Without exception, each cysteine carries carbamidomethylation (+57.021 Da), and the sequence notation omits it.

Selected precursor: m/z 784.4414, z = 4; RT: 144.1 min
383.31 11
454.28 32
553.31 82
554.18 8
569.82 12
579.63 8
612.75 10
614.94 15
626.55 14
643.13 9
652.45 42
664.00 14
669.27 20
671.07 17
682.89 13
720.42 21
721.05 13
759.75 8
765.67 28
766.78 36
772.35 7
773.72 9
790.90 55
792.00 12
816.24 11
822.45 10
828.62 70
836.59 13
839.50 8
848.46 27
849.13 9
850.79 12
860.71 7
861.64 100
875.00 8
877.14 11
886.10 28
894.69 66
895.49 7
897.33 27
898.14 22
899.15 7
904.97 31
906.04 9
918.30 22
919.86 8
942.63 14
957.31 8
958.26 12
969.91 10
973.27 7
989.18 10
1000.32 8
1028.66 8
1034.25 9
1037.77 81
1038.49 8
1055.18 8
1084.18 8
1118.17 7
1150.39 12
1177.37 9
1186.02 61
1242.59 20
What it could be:
  SHAFLLPLMQLIDSEIK[Label:13C(6)15N(2)]EPQAIVVAPTR[Label:13C(6)15N(4)] (high)
PTMs: a heavy SILAC label on K17 and a heavy SILAC label on R28
Chemical formula: C130[13C]12H234N30[15N]6O40S
Monoisotopic mass: 3133.7328 Da
Matched intensity: 69%
Bond coverage: 16 of 27
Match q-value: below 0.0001
Protein: DEAD-box ATP-dependent RNA helicase CshB (cshB, A0A0H3KGR0)
Organism: Staphylococcus aureus
Annotated peaks: 383.31 [y3]; 454.28 [y4]; 553.31 [y5]; 554.18 [y5 13C]; 569.82 [b10^2]; 626.55 [b11^2]; 652.45 [y6]; 664.00 [y12^2]; 669.27 [b6]; 682.89 [b12^2]; 720.42 [y13^2]; 765.67 [y7]; 790.90 [b21^3 or y21^3]; 828.62 [y15^2]; 836.59 [y8]; 839.50 [b15-H2O^2]; 848.46 [b15^2]; 860.71 [y23^3]; 861.64 [b23^3 or b8-H2O]; 886.10 [y16^2]; 894.69 [b24^3]; 904.97 [b16^2]; 942.63 [y17^2]; 973.27 [b17^2]; 1028.66 [b18-H2O^2]; 1037.77 [b18^2]; 1150.39 [b20^2]; 1186.02 [b21^2]; 1242.59 [b22^2]

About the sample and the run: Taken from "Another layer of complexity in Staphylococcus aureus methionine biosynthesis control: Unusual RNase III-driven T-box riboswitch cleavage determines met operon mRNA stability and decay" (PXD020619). Biological source: Staphylococcus aureus subsp. aureus str. Newman. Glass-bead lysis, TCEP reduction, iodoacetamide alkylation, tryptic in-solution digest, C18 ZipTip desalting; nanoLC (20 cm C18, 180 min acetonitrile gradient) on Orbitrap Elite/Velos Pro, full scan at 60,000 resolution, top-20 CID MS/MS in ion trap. Digestion protease: trypsin. Fragmentation = CID. The fragment scans are low resolution (about ±0.5 m/z).